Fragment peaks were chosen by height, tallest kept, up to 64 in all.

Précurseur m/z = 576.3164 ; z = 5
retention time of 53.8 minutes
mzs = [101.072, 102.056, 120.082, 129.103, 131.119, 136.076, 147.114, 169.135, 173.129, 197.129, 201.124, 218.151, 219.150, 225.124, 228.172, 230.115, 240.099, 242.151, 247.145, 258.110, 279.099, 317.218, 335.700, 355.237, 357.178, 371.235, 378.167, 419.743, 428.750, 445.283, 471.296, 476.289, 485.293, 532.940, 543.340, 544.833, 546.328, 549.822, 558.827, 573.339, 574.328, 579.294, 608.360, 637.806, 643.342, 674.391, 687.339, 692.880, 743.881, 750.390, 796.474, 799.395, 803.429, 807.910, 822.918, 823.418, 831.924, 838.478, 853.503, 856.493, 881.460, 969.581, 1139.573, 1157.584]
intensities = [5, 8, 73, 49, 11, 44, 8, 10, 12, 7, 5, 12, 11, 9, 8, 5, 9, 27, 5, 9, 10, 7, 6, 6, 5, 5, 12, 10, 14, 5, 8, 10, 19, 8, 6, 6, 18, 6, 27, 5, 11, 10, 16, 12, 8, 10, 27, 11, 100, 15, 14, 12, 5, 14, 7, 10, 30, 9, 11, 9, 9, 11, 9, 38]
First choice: KKATGSPVSIFVYDVKPGAEEQTQVAK
Probability: 99%
Modifications: none
Precursor error: +6.0 ppm
Explained intensity: 68%
Backbone bonds with an ion: 18 of 26
Source protein: N-terminal kinase-like protein (SCYL1, Q96KG9)
Taxon: Homo sapiens
Neutral mass: 2876.546 Da
Order not shown by the fragments: A3-S6, V8-S9, P17-E20
Ions assigned: 101.072: Q immonium, 102.056: E immonium, 120.082: F immonium, 129.103: b2^2, 136.076: Y immonium, 147.114: y1, 169.135: internal PV-CO, 197.129: internal PV, 201.124: y2-NH3, 218.151: y2, 219.150: internal FV-CO, 228.172: internal VK, 230.115: internal QT, 240.099: internal EQ-H2O, 247.145: internal FV, 258.110: internal EQ, 279.099: internal YD, 317.218: y3, 335.700: b7^2, 378.167: internal VYD, 419.743: b9-H2O^2, 428.750: b9^2, 445.283: y4, 476.289: b10-H2O^2, 485.293: b10^2, 546.328: y5, 549.822: b11-H2O^2, 558.827: b11^2, 573.339: b6, 574.328: b16^3, 579.294: y11^2, 608.360: b12^2, 643.342: y12^2, 674.391: y6, 692.880: y13^2, 750.390: y14^2, 803.429: y7, 822.918: y15-H2O^2, 823.418: y15-NH3^2, 831.924: y15^2, 838.478: b9-H2O, 856.493: b9, 881.460: y16^2, 969.581: b10, 1139.573: y11-H2O, 1157.584: y11

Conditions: Sample origin: Homo sapiens. Recorded for this sample: extract: whole proteome; method: triplex SILAC (light/medium/heavy), basic reversed-phase fractionation, Q Exactive; silac mix: light DMSO, medium lenalidomide 1 uM, heavy lenalidomide 10 uM; fraction: 15. Proteolysis was carried out with trypsin. Spectra were acquired by HCD fragmentation.